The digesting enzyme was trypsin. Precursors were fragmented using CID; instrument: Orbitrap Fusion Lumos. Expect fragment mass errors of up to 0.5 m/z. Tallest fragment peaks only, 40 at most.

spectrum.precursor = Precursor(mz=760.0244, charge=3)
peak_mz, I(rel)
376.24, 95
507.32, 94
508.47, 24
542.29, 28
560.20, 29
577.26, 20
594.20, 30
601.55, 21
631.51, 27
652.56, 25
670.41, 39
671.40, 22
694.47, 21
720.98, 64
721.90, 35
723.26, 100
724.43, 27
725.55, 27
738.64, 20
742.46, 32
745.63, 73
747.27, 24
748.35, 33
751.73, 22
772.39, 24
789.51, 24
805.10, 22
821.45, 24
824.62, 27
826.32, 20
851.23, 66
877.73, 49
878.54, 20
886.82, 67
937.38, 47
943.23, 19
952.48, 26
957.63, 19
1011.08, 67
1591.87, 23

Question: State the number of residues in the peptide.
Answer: 16 amino acid residues.

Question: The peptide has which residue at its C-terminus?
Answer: Residue: lysine (K).

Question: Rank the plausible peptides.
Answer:
- EEFTAFLHPEEYDYMK[TMT6plex], 0.99

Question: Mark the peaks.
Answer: 376.24 = y1; 507.32 = y2 or b4; 886.82 = y12²⁺ or b14²⁺; 851.23 = y11²⁺; 720.98 = y9²⁺; 877.73 = b14-H2O²⁺ or y12-H2O²⁺; 937.38 = y13²⁺; 670.41 = y3; 560.20 = b5-H2O; 652.56 = y8²⁺; 747.27 = b12²⁺; 671.40 = y3 iso1; 805.10 = b13²⁺; 601.55 = b10²⁺; 738.64 = b12-H2O²⁺; 943.23 = b15-H2O²⁺

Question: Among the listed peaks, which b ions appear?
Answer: b10, b12 and b13.

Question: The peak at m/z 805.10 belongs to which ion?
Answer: At m/z 805.10 the ion is b13²⁺, which denotes the first 13 residues (EEFTAFLHPEEYD), charge 2+.

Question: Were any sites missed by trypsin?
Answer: Zero missed sites.

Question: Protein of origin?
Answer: Calumenin (CALU, O43852), residues 174 to 189.